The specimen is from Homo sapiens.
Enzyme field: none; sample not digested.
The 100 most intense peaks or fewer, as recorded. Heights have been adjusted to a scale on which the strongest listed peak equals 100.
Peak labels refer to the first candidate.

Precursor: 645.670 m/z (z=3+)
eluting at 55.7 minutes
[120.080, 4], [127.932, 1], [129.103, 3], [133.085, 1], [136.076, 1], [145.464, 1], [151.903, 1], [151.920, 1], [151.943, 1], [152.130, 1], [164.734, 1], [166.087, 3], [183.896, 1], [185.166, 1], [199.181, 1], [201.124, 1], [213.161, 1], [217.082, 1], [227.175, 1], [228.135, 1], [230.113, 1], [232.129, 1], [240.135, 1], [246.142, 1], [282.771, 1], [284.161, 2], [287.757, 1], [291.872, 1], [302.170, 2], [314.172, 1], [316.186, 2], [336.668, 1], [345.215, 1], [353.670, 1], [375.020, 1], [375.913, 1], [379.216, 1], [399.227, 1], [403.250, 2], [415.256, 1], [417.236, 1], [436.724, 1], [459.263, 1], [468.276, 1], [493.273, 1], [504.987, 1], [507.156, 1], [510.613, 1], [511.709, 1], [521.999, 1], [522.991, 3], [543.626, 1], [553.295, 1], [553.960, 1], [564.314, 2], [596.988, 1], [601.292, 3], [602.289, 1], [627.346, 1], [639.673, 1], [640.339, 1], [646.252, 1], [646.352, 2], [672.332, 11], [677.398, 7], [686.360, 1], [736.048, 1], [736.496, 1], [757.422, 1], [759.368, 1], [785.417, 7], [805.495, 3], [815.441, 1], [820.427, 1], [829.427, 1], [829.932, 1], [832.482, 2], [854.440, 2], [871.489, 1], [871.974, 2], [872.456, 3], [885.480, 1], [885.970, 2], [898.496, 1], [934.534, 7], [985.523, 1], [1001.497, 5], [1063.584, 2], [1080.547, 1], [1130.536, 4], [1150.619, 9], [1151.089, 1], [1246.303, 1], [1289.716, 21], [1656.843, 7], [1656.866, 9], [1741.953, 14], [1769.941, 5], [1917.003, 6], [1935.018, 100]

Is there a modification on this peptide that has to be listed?
No modification to report.

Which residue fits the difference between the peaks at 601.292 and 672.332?
For a gap of 71.040, the match is alanine (A), with residue mass 71.037.

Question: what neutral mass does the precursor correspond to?
M = (m/z − 1.00728) × 3 = 1933.988 Da.

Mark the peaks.
166.087 [y1+ +F], 564.314 [y4+ +REI], 677.398 [y5+ +L], 805.495 [y6+ +K], 403.250 [y6++], 934.534 [y7+ +E], 1063.584 [y8+ +E], 1150.619 [y9+ +S], 601.292 [b5+], 672.332 [b6+ +A], 336.668 [b6++], 785.417 [b7+ +I], 872.456 [b8+ +S], 436.724 [b8++], 1001.497 [b9+ +E], 1130.536 [b10+ +E], 686.360 [b12++ +KL], 1656.866 [b14+ +RE], 1769.941 [b15+ +I], 885.480 [b15++], 459.263 [y7-NH3++], 854.440 [b8-H2O+], 820.427 [b14-NH3++], 201.124 [a2+], 757.422 [a7+], 1741.953 [a15+], 639.673 [prec-H2O+++], 1935.018 [prec+], 120.080 [imm. F]

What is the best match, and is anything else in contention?
IDRTDAISEEKLREIF
Probability: 99%
Next best: n/a

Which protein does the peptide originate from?
Small COPII coat GTPase SAR1A (SAR1A, Q9NR31), residues 136 to 151.

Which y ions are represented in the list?
y1, y4, y5, y6, y7, y8 and y9.

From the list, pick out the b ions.
b5, b6, b7, b8, b9, b10, b12, b14 and b15.

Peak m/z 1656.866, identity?
m/z 1656.866 is assigned as b14+, that is, the first 14 residues (IDRTDAISEEKLRE), charge 1+.